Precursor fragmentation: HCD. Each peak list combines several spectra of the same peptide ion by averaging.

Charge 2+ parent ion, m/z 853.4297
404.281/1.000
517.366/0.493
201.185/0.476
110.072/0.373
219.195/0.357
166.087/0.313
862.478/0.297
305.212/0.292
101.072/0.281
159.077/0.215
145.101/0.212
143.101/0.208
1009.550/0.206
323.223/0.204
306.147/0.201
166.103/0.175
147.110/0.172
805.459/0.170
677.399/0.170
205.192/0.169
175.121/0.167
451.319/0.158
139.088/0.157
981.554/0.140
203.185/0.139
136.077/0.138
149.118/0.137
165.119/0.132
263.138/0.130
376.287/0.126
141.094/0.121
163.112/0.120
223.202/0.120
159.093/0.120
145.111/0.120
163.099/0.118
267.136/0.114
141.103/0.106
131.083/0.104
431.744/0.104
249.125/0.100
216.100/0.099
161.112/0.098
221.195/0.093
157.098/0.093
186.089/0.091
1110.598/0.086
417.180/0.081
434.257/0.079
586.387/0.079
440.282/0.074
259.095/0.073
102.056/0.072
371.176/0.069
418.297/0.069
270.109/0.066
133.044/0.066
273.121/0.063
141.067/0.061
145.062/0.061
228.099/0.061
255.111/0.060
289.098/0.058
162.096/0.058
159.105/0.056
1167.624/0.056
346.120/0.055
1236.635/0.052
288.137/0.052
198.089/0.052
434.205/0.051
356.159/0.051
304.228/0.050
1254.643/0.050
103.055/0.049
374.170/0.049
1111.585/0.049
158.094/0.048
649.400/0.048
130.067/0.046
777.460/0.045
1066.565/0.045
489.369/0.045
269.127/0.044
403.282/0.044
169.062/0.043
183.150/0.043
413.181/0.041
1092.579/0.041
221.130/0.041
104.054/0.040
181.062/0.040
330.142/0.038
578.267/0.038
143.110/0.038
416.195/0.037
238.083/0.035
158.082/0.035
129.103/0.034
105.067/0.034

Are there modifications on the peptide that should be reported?
Yes. To report: an iTRAQ 8-plex tag on the N-terminus and carbamidomethylation on C3.

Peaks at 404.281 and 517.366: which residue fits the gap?
A residue mass of 113.084, that of leucine or isoleucine (L/I), matches the observed gap of 113.085.

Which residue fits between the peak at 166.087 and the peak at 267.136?
Observed difference: 101.049. Matching residue: threonine (T). Residue mass: 101.048.

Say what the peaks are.
Imm-Q: 101.072
Imm-C(cam): 133.044
y1: 166.087
y2-H2O: 249.125
internal GSQ-H2O: 255.111
y2: 267.136
internal GSQ: 273.121
whole tag: 305.212
y3-H2O: 306.147
internal GSQG: 330.142
internal C[+57.0215]QG: 346.120
internal TGSQ: 374.170
a1: 376.287
b1: 404.281
y4-H2O: 434.205
a2: 489.369
b2: 517.366
y6-H2O: 578.267
a3: 649.400
b3: 677.399
a4: 777.460
b4: 805.459
b5: 862.478
a6: 981.554
b6: 1009.550
b7-H2O: 1092.579
b7: 1110.598
b7 isotope: 1111.585
b8: 1167.624
b9-H2O: 1236.635
b9: 1254.643

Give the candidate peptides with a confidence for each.
[+304.2054]-VIC[+57.0215]QGFTGSQGTF, probability 99%

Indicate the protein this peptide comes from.
Succinate--CoA ligase [ADP-forming] subunit alpha (sucD, P0AGE9), residues 11 to 23.

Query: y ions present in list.
y1 and y2.

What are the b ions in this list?
b1, b2, b3, b4, b5, b6, b7, b8 and b9.